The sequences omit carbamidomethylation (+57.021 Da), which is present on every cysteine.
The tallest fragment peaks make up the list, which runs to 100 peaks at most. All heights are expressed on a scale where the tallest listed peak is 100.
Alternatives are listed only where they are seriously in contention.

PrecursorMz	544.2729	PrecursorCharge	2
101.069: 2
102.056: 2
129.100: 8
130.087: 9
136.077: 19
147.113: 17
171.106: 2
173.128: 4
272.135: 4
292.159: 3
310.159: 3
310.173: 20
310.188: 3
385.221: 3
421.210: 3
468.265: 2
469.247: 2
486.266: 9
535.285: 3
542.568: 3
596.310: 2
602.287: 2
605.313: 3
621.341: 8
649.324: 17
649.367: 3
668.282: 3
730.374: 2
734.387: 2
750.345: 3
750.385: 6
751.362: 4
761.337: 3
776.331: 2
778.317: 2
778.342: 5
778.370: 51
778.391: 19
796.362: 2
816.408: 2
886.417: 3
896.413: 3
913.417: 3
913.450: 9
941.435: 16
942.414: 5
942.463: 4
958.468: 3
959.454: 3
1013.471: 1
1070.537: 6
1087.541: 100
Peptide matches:
1) RDITYEYK 99%
Precursor error: -3.1 ppm
Bonds covered: 6 of 7
Order not shown by the fragments: R1-D2
Fragment assignments: Imm-E = 102.06; y1-H2O = 129.10; y1-NH3 = 130.09; Imm-Y = 136.08; y1 = 147.11; b2 = 272.14; y2 = 310.17; b3 = 385.22; y3-H2O = 421.21; b4-H2O = 468.27; b4-NH3 = 469.25; b4 = 486.27; y4 = 602.29; b5 = 649.32; b6-NH3 = 761.34; b6 = 778.37; y6 = 816.41; y7-H2O = 913.42; b7 = 941.44; precursor = 1087.54

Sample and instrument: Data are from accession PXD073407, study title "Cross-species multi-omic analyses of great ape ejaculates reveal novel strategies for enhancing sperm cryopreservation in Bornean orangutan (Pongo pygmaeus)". The study covers Pan troglodytes and Pongo pygmaeus. enzyme=trypsin. Which instrument? Orbitrap Fusion.